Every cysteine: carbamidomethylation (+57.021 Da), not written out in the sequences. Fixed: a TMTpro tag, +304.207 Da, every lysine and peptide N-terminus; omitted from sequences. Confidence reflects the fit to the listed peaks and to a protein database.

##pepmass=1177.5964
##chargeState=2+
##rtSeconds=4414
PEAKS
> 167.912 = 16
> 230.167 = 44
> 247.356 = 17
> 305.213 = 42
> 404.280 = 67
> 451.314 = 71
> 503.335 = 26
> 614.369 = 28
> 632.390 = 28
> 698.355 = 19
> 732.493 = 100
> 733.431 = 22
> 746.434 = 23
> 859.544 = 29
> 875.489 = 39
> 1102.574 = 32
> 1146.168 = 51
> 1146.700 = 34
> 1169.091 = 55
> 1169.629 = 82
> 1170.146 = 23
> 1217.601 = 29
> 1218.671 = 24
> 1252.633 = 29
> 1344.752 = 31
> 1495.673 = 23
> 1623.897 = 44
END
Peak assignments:
whole tag	305.21
b1	404.28
y1	451.31
y2	614.37
b3	632.39
b4	746.43
y4	875.49
p-NH3++	1169.09
y9	1495.67
Candidate: VVENLQDDFDFNYK, probability 0.99
Elemental formula: C95[13C]14H162N20[15N]4O33 | Calculated monoisotopic mass: 2353.2087 Da | Intensity explained: 37% | Bonds covered: 7 of 13 | Residues the ladder does not order: V2-E3, Q6-D10, F11-N12

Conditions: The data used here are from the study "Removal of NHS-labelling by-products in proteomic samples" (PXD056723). Species in the dataset: Homo sapiens and Bos taurus. Sample conditions: strain: Expi293; material: cell line tryptic peptides; treatment: Tris quench. The proteins had been digested by trypsin. Run on Orbitrap Ascend, fragmented with HCD.